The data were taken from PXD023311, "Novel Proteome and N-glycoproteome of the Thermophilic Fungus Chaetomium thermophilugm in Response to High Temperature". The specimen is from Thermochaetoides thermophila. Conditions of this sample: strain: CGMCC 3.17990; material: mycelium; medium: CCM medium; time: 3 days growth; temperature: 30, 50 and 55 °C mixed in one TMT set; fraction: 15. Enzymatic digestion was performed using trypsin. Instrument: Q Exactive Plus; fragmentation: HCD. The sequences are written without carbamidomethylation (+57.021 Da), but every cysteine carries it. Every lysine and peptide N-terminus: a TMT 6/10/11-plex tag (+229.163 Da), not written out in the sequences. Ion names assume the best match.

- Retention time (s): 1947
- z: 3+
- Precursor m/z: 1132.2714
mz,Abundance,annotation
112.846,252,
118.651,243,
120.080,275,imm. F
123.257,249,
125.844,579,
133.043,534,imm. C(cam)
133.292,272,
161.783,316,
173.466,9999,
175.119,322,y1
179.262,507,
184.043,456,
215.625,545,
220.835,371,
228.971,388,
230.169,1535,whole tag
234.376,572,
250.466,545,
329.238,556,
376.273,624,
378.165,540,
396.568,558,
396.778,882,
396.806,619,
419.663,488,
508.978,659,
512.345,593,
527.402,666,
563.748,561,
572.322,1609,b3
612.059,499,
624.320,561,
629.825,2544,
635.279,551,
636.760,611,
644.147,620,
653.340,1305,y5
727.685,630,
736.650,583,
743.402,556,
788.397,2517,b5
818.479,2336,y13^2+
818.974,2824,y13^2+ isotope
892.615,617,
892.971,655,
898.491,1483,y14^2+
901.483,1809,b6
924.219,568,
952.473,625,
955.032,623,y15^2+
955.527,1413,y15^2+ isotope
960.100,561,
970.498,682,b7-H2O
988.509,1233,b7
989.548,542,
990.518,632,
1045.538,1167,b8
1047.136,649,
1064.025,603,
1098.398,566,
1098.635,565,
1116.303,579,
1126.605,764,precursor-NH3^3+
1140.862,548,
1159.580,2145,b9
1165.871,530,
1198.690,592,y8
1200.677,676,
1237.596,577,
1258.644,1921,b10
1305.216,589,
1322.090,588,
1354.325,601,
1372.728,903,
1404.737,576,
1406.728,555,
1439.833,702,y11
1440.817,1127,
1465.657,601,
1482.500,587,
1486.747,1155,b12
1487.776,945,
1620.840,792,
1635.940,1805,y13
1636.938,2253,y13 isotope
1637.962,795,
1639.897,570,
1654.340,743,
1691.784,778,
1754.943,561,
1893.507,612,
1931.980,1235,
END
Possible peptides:
* NLDSELSGNVIDLCPVGALTSKPYAFR (99%)
Chemical formula: C145[13C]8H246N36[15N]2O46S | Precursor mass error: -2.5 ppm | Explained intensity: 39% | Stretches of unproven order: N1-D3, S4-E5, I11-D12, P15-V16, G17-L19, T20-K22, P23-F26